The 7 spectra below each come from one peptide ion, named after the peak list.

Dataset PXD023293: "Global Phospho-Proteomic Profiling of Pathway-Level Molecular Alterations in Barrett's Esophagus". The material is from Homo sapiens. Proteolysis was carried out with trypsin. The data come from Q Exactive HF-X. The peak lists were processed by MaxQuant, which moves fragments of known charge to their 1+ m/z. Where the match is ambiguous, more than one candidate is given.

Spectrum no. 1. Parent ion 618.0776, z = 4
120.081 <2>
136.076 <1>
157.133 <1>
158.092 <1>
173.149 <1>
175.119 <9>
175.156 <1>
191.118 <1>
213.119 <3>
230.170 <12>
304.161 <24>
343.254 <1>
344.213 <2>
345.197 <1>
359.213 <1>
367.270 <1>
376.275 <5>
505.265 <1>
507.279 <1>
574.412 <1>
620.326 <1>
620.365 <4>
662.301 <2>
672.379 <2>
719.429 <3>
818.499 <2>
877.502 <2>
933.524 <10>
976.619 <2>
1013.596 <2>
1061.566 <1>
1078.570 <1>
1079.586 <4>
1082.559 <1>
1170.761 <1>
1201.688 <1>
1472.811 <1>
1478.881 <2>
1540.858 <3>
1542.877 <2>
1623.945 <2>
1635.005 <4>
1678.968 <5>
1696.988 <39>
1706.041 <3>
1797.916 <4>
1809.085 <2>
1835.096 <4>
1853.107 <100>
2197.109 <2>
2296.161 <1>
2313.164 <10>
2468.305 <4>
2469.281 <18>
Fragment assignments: imm. F 120.081, imm. Y 136.076, y(1)-NH3 158.092, y(1) 175.119, intact tag 230.170, b(1) 345.197, b(3) 620.326, y(6) 672.379, y(9) 1201.688, y(11) 1472.811, b(11) 1797.916, p 2469.281
Leading candidate: (+229.16)-DFQYVDRDGK(+229.16)DQGVNVR 0.90
Theoretical neutral mass: 2468.2814 Da
From protein: Epsin-1 (EPN1, Q9Y6I3)
Protein positions: 108-124
Order not shown by the fragments: F2-Q3, Y4-D6, R7-D8, G9-D11, Q12-V16

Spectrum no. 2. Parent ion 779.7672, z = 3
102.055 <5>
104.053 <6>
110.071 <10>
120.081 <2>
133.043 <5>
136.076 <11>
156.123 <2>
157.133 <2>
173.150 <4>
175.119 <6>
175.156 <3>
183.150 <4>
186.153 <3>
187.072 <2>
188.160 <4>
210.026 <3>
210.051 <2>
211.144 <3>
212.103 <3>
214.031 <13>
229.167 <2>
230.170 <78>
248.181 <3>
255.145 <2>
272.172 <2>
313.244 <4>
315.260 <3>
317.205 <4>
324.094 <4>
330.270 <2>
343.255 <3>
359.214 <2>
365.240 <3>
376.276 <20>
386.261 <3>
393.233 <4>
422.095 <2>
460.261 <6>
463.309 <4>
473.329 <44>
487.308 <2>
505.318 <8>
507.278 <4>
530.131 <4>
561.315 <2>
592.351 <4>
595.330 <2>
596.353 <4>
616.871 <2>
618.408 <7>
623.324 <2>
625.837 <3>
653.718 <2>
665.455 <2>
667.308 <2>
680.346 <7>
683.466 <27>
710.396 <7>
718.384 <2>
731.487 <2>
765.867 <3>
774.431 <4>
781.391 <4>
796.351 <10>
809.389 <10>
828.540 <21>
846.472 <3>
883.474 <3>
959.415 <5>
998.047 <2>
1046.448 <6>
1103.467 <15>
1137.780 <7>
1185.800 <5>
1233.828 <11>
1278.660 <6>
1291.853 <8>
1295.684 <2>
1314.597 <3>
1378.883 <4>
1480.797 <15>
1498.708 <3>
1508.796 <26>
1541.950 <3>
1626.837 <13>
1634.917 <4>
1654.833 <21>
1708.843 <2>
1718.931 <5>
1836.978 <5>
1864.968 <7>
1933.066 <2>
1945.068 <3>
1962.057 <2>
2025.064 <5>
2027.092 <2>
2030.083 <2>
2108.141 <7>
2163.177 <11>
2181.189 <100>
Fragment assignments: imm. E 102.055, imm. C(cam) 133.043, imm. Y 136.076, intact tag 230.170, a(1) 365.240, y(1) 376.276, b(1) 393.233, y(2) 473.329, b(2) 507.278, y(4)-H2O 665.455, b(3) 667.308, y(4) 683.466, b(4) 796.351, b(5) 959.415, b(6) 1046.448, b(7) 1103.467, y(6) 1137.780, y(8) 1291.853, y(9) 1378.883, y(10) 1541.950, a(10) 1626.837, b(10) 1654.833, a(12) 1836.978, b(12) 1864.968, y(13) 1945.068
Leading candidate: (+229.16)-YNC(+57.02)EYSGPPK(+229.16)PLPK(+229.16) 0.99
Theoretical neutral mass: 2336.2807 Da
From protein: NPC intracellular cholesterol transporter 1 (NPC1, O15118)
Protein positions: 40-53
Order not shown by the fragments: P9-K10, P11-L12

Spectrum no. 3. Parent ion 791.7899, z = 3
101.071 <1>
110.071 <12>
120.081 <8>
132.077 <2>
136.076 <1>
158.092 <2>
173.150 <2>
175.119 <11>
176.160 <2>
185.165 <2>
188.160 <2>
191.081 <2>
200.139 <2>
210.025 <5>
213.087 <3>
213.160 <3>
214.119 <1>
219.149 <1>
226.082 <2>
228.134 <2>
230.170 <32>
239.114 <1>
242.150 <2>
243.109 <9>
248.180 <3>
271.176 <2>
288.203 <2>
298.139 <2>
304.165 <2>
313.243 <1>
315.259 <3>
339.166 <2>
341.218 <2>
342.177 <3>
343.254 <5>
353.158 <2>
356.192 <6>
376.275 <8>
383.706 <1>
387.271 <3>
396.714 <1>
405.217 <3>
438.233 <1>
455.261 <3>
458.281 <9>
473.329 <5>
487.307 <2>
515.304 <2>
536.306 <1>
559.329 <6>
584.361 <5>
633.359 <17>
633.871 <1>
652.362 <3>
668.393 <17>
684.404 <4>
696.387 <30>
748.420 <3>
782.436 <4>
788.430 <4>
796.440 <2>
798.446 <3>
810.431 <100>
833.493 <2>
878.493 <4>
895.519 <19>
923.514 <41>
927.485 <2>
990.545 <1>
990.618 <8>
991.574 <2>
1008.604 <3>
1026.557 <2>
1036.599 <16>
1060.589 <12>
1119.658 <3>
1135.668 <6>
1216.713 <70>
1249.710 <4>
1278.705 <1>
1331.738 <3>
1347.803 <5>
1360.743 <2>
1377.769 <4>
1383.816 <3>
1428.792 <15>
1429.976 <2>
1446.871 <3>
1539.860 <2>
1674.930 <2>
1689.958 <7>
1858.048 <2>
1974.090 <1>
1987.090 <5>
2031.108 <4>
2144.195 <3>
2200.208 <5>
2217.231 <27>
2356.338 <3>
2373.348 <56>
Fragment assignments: imm. F 120.081, y(1)-NH3 158.092, y(1) 175.119, intact tag 230.170, y(2)-NH3 271.176, y(2) 288.203, a(1) 315.259, b(1) 343.254, y(3) 387.271, b(3) 487.307, y(6) 684.404, b(5) 748.420, y(7) 798.446, y(8) 927.485, b(7) 990.545, y(9) 1026.557, b(8) 1347.803, y(10) 1383.816, b(9) 1446.871, b(11) 1689.958, b(13) 1858.048, y(15) 1974.090, b(14) 1987.090, y(16) 2031.108, p 2373.348
Leading candidate: (+229.16)-LGSFNLEK(+229.16)VENPAEVIR 0.90
Theoretical neutral mass: 2372.3469 Da
From protein: DNA repair protein XRCC4 (XRCC4, Q13426)
Protein positions: 108-124
Order not shown by the fragments: F4-N5, L6-E7, P12-A13

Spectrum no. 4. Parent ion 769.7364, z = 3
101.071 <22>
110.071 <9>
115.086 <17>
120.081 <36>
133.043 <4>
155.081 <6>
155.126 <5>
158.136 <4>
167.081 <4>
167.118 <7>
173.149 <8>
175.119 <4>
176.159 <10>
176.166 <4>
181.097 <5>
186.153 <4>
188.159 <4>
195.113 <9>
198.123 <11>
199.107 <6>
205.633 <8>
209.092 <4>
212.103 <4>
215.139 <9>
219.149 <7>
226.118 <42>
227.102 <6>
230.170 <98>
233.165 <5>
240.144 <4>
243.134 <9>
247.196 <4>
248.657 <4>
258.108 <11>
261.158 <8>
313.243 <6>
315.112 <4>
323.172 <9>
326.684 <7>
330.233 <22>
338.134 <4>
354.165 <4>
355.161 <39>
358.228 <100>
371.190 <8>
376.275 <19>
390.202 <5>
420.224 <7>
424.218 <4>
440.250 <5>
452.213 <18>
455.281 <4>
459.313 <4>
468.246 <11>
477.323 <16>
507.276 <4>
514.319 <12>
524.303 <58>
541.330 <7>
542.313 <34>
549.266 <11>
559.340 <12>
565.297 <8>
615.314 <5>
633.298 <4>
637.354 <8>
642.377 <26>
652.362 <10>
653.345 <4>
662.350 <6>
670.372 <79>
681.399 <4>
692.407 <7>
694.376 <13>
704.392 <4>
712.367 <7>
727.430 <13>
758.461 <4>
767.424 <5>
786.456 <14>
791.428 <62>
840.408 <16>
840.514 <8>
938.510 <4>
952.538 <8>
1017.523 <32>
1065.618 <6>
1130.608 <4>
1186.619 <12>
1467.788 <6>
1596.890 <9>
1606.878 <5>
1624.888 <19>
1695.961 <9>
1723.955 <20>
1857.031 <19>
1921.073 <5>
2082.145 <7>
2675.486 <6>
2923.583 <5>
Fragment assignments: imm. F 120.081, imm. C(cam) 133.043, y(1) 175.119, intact tag 230.170, a(2) 330.233, b(2) 358.228, y(3) 692.407, b(6) 840.408, y(8) 1186.619, y(11) 1467.788
Leading candidate: (+229.16)-AGYFGDPLAPNPADK(+229.16)C(+57.02)R 0.90
Theoretical neutral mass: 2306.1883 Da
From protein: Laminin subunit gamma-2 (LAMC2, Q13753)
Protein positions: 555-571
Order not shown by the fragments: A1-G2, Y3-D6, P7-A9, P10-D14, K15-C16

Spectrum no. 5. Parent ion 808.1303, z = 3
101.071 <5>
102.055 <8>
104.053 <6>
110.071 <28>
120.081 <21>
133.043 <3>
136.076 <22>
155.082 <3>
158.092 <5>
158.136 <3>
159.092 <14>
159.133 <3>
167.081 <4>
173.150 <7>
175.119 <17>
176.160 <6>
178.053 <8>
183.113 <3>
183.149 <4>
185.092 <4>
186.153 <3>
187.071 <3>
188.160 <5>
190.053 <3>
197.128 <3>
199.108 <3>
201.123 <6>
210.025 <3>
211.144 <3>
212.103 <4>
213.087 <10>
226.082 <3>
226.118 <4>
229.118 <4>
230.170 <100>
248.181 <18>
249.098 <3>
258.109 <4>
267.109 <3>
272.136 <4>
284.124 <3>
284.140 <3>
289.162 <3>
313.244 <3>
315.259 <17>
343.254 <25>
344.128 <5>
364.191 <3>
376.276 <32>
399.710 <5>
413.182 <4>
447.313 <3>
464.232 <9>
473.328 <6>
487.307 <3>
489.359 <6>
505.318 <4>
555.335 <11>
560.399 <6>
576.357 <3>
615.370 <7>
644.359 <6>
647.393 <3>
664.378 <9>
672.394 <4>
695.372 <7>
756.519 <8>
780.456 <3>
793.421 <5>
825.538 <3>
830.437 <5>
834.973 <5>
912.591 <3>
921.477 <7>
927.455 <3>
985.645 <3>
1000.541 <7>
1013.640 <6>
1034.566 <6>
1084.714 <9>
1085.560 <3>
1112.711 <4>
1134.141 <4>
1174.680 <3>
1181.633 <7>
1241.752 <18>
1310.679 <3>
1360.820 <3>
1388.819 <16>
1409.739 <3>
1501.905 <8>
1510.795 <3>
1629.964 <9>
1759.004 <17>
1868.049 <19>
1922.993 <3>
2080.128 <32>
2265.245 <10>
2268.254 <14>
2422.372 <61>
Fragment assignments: imm. Q 101.071, imm. E 102.055, imm. F 120.081, imm. Y 136.076, y(1)-NH3 158.092, y(1) 175.119, intact tag 230.170, y(2)-NH3 272.136, y(2) 289.162, a(1) 315.259, b(1) 343.254, b(3) 555.335, y(5) 664.378, y(6) 793.421, b(4) 912.591, y(7) 921.477, a(5) 985.645, b(5) 1013.640, y(8) 1034.566, a(6) 1084.714, b(6) 1112.711, y(9) 1181.633, b(7) 1241.752, y(10) 1310.679, a(8) 1360.820, b(8) 1388.819, y(11) 1409.739, b(9) 1501.905, y(12) 1510.795, b(10) 1629.964, b(11) 1759.004, y(13) 1868.049, y(15) 2080.128, p 2422.372
Leading candidate: (+229.16)-LPDK(+229.16)TVEFLQEYIVNR 0.99
Theoretical neutral mass: 2421.3673 Da
From protein: A-kinase anchor protein 8 (AKAP8, O43823)
Protein positions: 425-440
Order not shown by the fragments: P2-D3, Y12-V14

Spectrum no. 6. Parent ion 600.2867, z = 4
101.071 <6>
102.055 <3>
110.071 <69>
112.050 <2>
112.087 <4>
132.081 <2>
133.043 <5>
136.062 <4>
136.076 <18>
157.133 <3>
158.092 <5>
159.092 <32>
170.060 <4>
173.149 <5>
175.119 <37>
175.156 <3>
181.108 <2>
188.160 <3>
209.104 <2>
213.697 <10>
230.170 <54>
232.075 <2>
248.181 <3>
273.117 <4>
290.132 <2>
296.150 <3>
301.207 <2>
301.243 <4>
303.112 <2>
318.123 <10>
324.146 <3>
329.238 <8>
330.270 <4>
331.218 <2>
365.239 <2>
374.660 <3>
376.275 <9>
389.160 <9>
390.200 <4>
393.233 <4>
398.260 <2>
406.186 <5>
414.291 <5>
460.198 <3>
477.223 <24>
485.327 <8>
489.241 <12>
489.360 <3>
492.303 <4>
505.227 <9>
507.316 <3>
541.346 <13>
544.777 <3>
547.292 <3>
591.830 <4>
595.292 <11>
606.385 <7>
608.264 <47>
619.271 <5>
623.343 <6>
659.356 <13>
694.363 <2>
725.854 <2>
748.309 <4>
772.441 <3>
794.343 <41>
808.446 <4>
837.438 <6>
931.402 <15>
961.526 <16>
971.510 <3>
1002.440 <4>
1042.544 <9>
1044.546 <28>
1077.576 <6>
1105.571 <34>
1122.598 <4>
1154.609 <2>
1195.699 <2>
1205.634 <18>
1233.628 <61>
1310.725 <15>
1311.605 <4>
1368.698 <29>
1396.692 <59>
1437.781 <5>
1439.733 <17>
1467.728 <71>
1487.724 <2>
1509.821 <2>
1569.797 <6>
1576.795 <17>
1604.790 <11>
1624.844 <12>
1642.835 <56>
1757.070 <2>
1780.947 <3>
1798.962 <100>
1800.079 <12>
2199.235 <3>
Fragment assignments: imm. Q 101.071, imm. E 102.055, imm. H 110.071, imm. R-NH3 112.087, imm. C(cam) 133.043, imm. Y 136.076, y(1)-NH3 158.092, imm. W 159.092, y(1) 175.119, AH-CO internal 181.108, AH internal 209.104, intact tag 230.170, AC(+57.02) internal 232.075, HW-CO internal 296.150, AAC(+57.02) internal 303.112, y(2)-NH3 318.123, HW internal 324.146, y(3)-NH3 389.160, b(1) 390.200, y(3) 406.186, y(4)-NH3 460.198, y(4) 477.223, b(2) 505.227, b(5)-NH3²⁺ 544.777, y(5) 608.264, b(3) 619.271, b(8)-NH3²⁺ 725.854, b(4) 748.309, y(6) 794.343, y(7) 931.402, y(8) 1002.440, a(5) 1077.576, b(5) 1105.571, a(6) 1205.634, b(6) 1233.628, a(7) 1368.698, b(7) 1396.692, a(8) 1439.733, b(8) 1467.728, a(9) 1576.795, b(9) 1604.790
Leading candidate: (+229.16)-C(+57.02)DNEK(+229.16)QYAHWMAAC(+57.02)R 0.99
Theoretical neutral mass: 2397.1182 Da
From protein: Fermitin family homolog 2 (FERMT2, Q96AC1)
Protein positions: 458-472
Order not shown by the fragments: A13-C14

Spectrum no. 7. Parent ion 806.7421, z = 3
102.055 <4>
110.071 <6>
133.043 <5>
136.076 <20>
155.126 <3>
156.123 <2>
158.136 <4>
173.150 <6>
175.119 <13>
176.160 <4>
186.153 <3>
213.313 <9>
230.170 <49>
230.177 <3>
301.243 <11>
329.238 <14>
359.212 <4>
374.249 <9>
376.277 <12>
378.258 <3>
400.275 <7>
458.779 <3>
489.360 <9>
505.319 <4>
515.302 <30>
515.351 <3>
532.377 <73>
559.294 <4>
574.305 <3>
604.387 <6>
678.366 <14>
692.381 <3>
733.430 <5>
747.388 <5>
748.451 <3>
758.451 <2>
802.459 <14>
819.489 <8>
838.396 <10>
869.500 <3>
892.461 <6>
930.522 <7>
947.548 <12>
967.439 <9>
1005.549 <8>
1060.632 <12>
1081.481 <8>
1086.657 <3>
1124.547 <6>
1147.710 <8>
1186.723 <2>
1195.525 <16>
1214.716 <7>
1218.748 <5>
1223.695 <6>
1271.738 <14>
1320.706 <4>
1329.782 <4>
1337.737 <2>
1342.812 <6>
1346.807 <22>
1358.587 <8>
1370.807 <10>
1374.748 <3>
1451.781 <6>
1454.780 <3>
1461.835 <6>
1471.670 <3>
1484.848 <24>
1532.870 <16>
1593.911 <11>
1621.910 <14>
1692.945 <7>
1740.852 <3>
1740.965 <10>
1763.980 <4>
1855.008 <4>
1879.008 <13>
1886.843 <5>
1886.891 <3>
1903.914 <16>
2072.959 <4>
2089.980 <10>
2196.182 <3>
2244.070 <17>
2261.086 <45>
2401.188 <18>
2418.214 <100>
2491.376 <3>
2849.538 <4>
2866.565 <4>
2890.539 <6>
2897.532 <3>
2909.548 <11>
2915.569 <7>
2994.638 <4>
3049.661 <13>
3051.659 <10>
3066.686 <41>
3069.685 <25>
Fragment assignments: imm. E 102.055, imm. C(cam) 133.043, imm. Y 136.076, y(1) 175.119, intact tag 230.170, a(1) 301.243, b(1) 329.238, b(2) 400.275, b(3) 515.302, y(2)-NH3 515.351, y(2) 532.377, b(4) 678.366, y(4) 748.451, y(5)-NH3 802.459, y(5) 819.489, b(5) 838.396, y(6)-NH3 930.522, y(6) 947.548, b(6) 967.439, y(7) 1060.632, b(7) 1081.481, b(8) 1195.525, y(8) 1223.695, y(9)-NH3 1320.706, y(9) 1337.737, b(9) 1358.587, y(10) 1451.781, b(10) 1471.670, y(12) 1740.852, b(14) 1886.843, y(13)-NH3 1886.891, y(13) 1903.914, y(15)-NH3 2072.959, y(15) 2089.980, p 2418.214
Leading candidate: (+229.16)-VADYC(+57.02)ENNYIQATDK(+229.16)R 0.99
Theoretical neutral mass: 2417.2051 Da
From protein: Abl interactor 1 (ABI1, Q8IZP0)
Protein positions: 29-44
Order not shown by the fragments: T13-D14